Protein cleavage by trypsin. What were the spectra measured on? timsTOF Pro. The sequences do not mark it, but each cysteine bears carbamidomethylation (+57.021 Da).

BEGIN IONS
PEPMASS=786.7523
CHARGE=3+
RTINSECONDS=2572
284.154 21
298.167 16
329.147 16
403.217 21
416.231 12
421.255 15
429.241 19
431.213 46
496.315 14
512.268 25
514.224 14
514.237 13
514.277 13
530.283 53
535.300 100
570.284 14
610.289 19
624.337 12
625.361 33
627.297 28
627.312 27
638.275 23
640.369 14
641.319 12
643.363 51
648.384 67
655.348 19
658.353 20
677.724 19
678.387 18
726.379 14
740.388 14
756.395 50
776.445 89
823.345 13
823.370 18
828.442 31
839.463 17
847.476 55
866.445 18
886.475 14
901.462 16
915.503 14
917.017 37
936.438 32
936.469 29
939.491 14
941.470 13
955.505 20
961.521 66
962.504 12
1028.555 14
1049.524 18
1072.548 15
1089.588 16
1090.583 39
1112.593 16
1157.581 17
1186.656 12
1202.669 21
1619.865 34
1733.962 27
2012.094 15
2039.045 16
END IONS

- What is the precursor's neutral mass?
  The m/z less the proton mass (1.00728), all multiplied by 3, is 2357.235 Da.

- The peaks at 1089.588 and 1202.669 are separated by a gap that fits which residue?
  The observed gap, 113.081, agrees with the residue mass of leucine or isoleucine (L/I), 113.084.

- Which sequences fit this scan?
  STIEVLNAQAELQNAQINFVR - firm

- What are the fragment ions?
  421.255 is y3 +FVR, 535.300 is y4 +N, 648.384 is y5 +I, 776.445 is y6 +Q, 847.476 is y7 +A, 961.521 is y8 +N, 1089.588 is y9 +Q, 1202.669 is y10 +L, 431.213 is b4, 530.283 is b5 +V, 643.363 is b6 +L, 828.442 is b8 +NA, 1072.548 is y9-17, 955.505 is y17-18(2+), 2039.045 is y18-18, 512.268 is b5-18, 625.361 is b6-18, 740.388 is b7-17, 939.491 is b9-17, 403.217 is a4, 329.147 is int QAE

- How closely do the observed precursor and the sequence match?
  The calculated m/z is 786.7519, so the error is +0.5 ppm.

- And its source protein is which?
  Type I secretion outer membrane protein RsaFa (rsaFa, A0A0H3C731), residues 391 to 411.

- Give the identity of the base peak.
  Peak m/z 535.300 -> y4: the last 4 residues (NFVR), charge 1+.